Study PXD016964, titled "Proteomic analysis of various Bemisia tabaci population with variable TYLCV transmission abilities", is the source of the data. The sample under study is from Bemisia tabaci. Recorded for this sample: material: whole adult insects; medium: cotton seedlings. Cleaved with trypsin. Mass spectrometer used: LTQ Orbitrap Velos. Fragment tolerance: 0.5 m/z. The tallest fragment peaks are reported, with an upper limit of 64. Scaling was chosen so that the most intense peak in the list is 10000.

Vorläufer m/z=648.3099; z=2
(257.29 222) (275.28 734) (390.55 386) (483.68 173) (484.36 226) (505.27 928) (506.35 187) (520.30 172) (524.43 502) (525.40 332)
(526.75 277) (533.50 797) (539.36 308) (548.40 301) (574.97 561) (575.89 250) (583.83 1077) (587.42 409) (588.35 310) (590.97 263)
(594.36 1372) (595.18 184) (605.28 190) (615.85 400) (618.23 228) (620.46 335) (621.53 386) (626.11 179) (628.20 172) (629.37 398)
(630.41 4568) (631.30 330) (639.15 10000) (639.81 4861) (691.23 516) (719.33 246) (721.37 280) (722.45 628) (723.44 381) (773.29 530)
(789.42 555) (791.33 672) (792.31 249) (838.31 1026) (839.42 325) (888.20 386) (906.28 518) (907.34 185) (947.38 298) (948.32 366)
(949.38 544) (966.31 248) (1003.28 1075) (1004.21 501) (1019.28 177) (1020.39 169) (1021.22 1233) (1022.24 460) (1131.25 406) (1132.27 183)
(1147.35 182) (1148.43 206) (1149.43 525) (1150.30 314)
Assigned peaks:
- 275.28: y2
- 505.27: y4
- 691.23: y6
- 838.31: y7
- 583.83: y10++
- 605.28: b5
- 791.33: b7
- 906.28: b8
- 1021.22: b9
- 948.32: y8-H2O
- 949.38: y8-NH3
- 1148.43: y10-H2O
- 773.29: b7-H2O
- 1003.28: b9-H2O
- 639.15: precursor-H2O++
- 506.35: y4 isotope
- 792.31: b7 isotope
- 839.42: y7 isotope
- 907.34: b8 isotope
- 1004.21: b9-H2O isotope
- 1022.24: b9 isotope
Ranking:
1. EAEKFADDDKK: firm, 99%
Modified residues: none
Theoretical neutral mass: 1294.6041 Da
Explained intensity: 47%
Cleavages seen: 6 of 10
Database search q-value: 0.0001
Residues the ladder does not order: A2-K4, A6-D7